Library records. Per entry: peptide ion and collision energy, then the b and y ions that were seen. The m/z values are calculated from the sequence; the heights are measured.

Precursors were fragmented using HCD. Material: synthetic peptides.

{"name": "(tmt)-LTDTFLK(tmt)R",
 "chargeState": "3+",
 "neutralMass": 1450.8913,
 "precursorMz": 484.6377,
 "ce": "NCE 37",
 "ions": {"175.119": [0.300, "y1"], "266.692": [0.020, "y2 2+"], "323.234": [0.020, "y3 2+"], "343.254": [0.100, "b1"], "396.768": [0.040, "y4 2+"], "444.302": [0.070, "b2"], "447.292": [1.000, "y5 2+"], "504.806": [0.030, "y6 2+"], "532.377": [0.020, "y2"], "555.329": [0.120, "y7 2+"], "559.329": [0.710, "b3"], "639.397": [0.230, "b7 2+"], "645.461": [0.020, "y3"], "660.377": [0.250, "b4"], "807.445": [0.130, "b5"], "893.577": [0.020, "y5"], "920.529": [0.040, "b6"], "1008.604": [0.010, "y6"], "1109.652": [0.030, "y7"]}}

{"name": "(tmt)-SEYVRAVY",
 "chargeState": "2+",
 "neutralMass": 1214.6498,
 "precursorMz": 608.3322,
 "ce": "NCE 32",
 "ions": {"182.081": [0.687, "y1"], "281.150": [0.229, "y2"], "432.742": [1.000, "b5 2+"], "446.245": [0.398, "b2"], "468.261": [0.313, "b6 2+"], "517.795": [0.916, "b7 2+"], "609.308": [0.940, "b3"], "708.377": [0.506, "b4"], "770.420": [0.434, "y6"], "899.462": [0.301, "y7"]}}

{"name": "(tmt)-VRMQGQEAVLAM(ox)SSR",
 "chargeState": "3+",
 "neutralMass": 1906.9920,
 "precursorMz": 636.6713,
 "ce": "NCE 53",
 "ions": {"175.119": [0.740, "y1"], "243.174": [0.190, "b2 2+"], "262.151": [0.420, "y2"], "284.131": [0.020, "y5 2+"], "308.694": [0.030, "b3 2+"], "329.239": [0.300, "b1"], "349.183": [0.240, "y3"], "372.723": [0.050, "b4 2+"], "401.234": [0.100, "b5 2+"], "465.263": [0.400, "b6 2+"], "485.340": [0.100, "b2"], "496.218": [0.020, "y4"], "529.784": [1.000, "b7 2+"], "565.303": [0.490, "b8 2+"], "614.837": [0.090, "b9 2+"], "671.379": [0.020, "b10 2+"], "801.460": [0.090, "b5"], "929.519": [0.080, "b6"], "1058.561": [0.130, "b7"], "1129.599": [0.050, "b8"], "1228.667": [0.020, "b9"]}}

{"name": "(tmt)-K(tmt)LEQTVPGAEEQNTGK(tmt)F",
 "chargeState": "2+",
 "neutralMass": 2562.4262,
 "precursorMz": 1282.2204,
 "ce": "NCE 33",
 "ions": {"523.344": [0.120, "y2"], "580.366": [0.270, "y3"], "587.428": [0.390, "b1"], "681.413": [0.180, "y4"], "700.512": [0.170, "b2"], "795.456": [0.160, "y5"], "829.555": [0.340, "b3"], "923.515": [0.160, "y6"], "957.613": [0.250, "b4"], "1052.557": [0.130, "y7"], "1058.661": [0.440, "b5"], "1157.729": [1.000, "b6"], "1181.600": [0.120, "y8"], "1199.681": [0.400, "b16 2+"], "1252.637": [0.060, "y9"], "1309.659": [0.060, "y10"], "1382.841": [0.040, "b9"], "1406.711": [0.980, "y11"], "1505.780": [0.080, "y12"], "1511.883": [0.040, "b10"], "1606.827": [0.040, "y13"], "1640.926": [0.040, "b11"]}}

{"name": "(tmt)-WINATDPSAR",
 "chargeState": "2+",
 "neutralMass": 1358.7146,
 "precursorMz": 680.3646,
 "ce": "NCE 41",
 "ions": {"175.119": [0.340, "y1"], "246.156": [0.030, "y2"], "333.188": [0.020, "y3"], "416.250": [0.280, "b1"], "430.241": [1.000, "y4"], "529.334": [0.110, "b2"], "643.377": [0.110, "b3"], "714.414": [0.050, "b4"], "815.461": [0.030, "b5"], "930.488": [0.120, "b6"], "944.480": [0.020, "y9"], "1114.573": [0.020, "b8"], "1185.610": [0.020, "b9"]}}